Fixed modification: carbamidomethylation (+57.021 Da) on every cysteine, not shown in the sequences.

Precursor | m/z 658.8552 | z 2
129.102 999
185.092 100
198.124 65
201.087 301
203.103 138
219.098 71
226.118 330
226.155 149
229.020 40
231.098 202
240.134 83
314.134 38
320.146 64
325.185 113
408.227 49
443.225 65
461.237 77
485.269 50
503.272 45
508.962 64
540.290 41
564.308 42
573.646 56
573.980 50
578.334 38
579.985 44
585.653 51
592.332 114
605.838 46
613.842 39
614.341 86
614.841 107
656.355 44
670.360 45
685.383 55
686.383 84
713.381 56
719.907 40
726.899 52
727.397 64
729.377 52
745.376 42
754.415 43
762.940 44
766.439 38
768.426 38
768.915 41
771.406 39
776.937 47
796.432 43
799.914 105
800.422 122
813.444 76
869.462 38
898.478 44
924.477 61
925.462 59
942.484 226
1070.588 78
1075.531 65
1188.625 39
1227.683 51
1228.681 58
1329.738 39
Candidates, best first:
- KLNVTEQEKID, 90%
Calculated mass: 1315.6983 Da; Precursor error: -1.9 ppm; Cleavages seen: 7 of 10; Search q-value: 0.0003; Taxon: Homo sapiens; Residues whose order the peaks leave open: N3-E6
Assigned peaks:
ion	m/z
y9	1075.531
y10 +L	1188.625
b6	685.383
b7 +Q	813.444
b8 +E	942.484
b9 +K	1070.588
b10++ +I	592.332
b7-NH3	796.432
b8-H2O	924.477
b8-NH3	925.462

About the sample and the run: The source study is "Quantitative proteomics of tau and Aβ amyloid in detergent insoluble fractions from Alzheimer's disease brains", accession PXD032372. organism=Homo sapiens. The enzyme used for digestion was Lys-N. Acquisition: HCD on Orbitrap Eclipse.